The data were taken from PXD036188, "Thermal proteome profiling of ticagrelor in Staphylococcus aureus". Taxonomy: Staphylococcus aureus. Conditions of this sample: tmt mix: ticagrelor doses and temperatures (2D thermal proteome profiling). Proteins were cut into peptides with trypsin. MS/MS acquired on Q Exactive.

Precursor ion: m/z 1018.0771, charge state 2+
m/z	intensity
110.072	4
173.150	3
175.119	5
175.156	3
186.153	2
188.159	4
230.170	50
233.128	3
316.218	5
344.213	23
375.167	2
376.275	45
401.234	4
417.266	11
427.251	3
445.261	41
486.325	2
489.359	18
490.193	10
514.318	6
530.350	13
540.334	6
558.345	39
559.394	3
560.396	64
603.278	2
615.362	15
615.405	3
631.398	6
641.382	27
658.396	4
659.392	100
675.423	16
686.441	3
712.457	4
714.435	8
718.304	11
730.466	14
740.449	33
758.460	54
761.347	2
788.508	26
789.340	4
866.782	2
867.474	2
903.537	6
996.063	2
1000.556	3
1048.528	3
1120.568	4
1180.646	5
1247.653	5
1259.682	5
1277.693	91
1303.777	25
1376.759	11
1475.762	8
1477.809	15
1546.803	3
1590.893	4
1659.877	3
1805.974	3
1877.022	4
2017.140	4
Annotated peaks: 376.28 y1, 489.36 y2, 560.40 y3, 675.42 y4, 788.51 y5, 903.54 y6, 1180.65 y8, 1277.69 y9, 1376.76 y10, 1477.81 y11, 1590.89 y12, 344.21 b1, 445.26 b2, 558.35 b3, 659.39 b4, 758.46 b5, 1247.65 b9, 1475.76 b11, 1546.80 b12, 1659.88 b13, 658.40 y4-NH3, 1259.68 y9-H2O, 427.25 b2-H2O, 540.33 b3-H2O, 641.38 b4-H2O, 740.45 b5-H2O, 316.22 a1, 417.27 a2, 530.35 a3, 631.40 a4, 730.47 a5, 375.17 int. PYN, 490.19 int. PYND, 603.28 int. PYNDL, 718.30 int. PYNDLD, 230.17 whole tag
ID: [TMT6plex]-NTITVPYNDLDALK[TMT6plex] (prob. 0.99)
Calculated monoisotopic mass: 2034.1403 Da | Mass error: -0.3 ppm | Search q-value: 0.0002 | Observed mass: 2034.140 Da